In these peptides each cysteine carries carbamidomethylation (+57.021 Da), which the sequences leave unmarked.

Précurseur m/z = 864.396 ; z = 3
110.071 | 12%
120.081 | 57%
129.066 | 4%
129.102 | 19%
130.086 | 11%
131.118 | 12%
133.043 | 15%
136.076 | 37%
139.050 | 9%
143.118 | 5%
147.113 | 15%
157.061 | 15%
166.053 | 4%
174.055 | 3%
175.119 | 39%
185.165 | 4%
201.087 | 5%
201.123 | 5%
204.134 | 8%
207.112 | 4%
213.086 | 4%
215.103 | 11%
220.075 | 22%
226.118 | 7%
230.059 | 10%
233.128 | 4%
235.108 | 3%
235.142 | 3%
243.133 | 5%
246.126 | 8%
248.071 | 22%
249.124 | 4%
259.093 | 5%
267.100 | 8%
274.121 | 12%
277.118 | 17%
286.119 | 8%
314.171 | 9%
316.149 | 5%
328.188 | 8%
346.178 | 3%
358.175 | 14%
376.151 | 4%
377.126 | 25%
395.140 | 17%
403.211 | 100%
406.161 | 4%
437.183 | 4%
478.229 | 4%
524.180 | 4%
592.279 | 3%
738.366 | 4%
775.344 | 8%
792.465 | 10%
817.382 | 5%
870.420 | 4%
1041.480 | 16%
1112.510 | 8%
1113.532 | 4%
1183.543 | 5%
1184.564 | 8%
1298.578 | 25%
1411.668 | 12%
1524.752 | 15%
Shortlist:
1. CSFEETVDVLLDAASHAEVDPMR (99%)
Mods: only the fixed ones
Molecular formula: C109H171N29O40S2
Bond coverage: 12 of 22
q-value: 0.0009
Observed mass: 2590.166 Da
Stretches of unproven order: C1-S2, E5-V9, S15-H16, A17-D20, P21-M22
Fragment assignments:
110.071 | 12% = immonium H
120.081 | 57% = immonium F
129.066 | 4% = n/a
129.102 | 19% = n/a
130.086 | 11% = n/a
131.118 | 12% = n/a
133.043 | 15% = a1
136.076 | 37% = n/a
139.050 | 9% = n/a
143.118 | 5% = n/a
147.113 | 15% = n/a
157.061 | 15% = n/a
166.053 | 4% = n/a
174.055 | 3% = n/a
175.119 | 39% = y1
185.165 | 4% = n/a
201.087 | 5% = int. AE
201.123 | 5% = int. TV
204.134 | 8% = n/a
207.112 | 4% = int. SF-CO
213.086 | 4% = int. DP
215.103 | 11% = int. VD
220.075 | 22% = a2
226.118 | 7% = n/a
230.059 | 10% = b2-H2O
233.128 | 4% = n/a
235.108 | 3% = int. SF
235.142 | 3% = n/a
243.133 | 5% = n/a
246.126 | 8% = n/a
248.071 | 22% = b2
249.124 | 4% = int. FE-CO
259.093 | 5% = int. EE
267.100 | 8% = n/a
274.121 | 12% = n/a
277.118 | 17% = int. FE
286.119 | 8% = n/a
314.171 | 9% = int. VDV
316.149 | 5% = int. TVD
328.188 | 8% = int. DVL
346.178 | 3% = n/a
358.175 | 14% = n/a
376.151 | 4% = n/a
377.126 | 25% = b3-H2O
395.140 | 17% = b3
403.211 | 100% = y3
406.161 | 4% = int. FEE
437.183 | 4% = n/a
478.229 | 4% = n/a
524.180 | 4% = b4
592.279 | 3% = y11(2+)
738.366 | 4% = n/a
775.344 | 8% = n/a
792.465 | 10% = n/a
817.382 | 5% = y7
870.420 | 4% = n/a
1041.480 | 16% = y9
1112.510 | 8% = y10
1113.532 | 4% = n/a
1183.543 | 5% = y11
1184.564 | 8% = n/a
1298.578 | 25% = y12
1411.668 | 12% = y13
1524.752 | 15% = y14

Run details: Species listed for the study: Spodoptera frugiperda and Trichoplusia ni. Recorded for this sample: strain: Sf21; material: cells; extract: tryptic peptides, high pH reversed-phase prefractionated; method: MaxQuant Andromeda peak list, HCD FTMS. Peptides were generated by digestion with trypsin. Charge deconvolution was applied to those fragments whose charge was readable.